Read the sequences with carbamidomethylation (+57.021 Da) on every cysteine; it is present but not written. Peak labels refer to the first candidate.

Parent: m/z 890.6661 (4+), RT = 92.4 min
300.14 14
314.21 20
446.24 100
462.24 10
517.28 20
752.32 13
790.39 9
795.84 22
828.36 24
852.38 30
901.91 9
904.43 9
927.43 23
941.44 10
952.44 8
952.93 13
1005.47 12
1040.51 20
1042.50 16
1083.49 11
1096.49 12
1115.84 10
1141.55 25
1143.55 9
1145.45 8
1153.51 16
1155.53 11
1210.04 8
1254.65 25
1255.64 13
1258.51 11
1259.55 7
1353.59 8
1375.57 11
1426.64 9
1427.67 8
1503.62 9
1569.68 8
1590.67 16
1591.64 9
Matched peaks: nothing assigned
Proposed peptides: unidentified
Neutral mass: 3558.635 Da

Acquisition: Derived from Streptococcus mutans serotype C. Recorded for this sample: material: cytoplasmic membrane; medium: Terleckyj defined medium; genotype: srtA deletion. The proteins had been digested by trypsin. For these measurements the instrument was Q Exactive HF.